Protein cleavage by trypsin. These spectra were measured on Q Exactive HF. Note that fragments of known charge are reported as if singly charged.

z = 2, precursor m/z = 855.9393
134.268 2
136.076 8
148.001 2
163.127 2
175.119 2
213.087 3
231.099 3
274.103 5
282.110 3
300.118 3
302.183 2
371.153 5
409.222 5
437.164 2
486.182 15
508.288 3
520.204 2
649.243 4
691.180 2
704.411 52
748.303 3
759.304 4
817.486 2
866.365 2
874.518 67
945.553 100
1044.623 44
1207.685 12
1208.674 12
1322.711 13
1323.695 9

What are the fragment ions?
- y1, 175.119
- y3, 409.222
- y4, 508.288
- y6, 704.411
- y8, 874.518
- y9, 945.553
- y10, 1044.623
- y11, 1207.685
- y12, 1322.711
- b2, 231.099
- b2-H2O, 213.087
- b3-H2O, 300.118
- b4-H2O, 371.153
- b5-H2O, 486.182
- b6-H2O, 649.243
- internal SAD, 274.103
- imm. Y, 136.076

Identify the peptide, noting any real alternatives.
ETSADYVAGLPVVSFR (99%)

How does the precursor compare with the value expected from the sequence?
The mass error is +0.9 ppm, as the calculated m/z is 855.9385.

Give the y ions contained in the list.
y1, y3, y4, y6, y8, y9, y10, y11 and y12.

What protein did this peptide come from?
Glutamate decarboxylase (VDGE_01819, A0A444S4B6), residues 422 to 437 (shared; other genes: 1).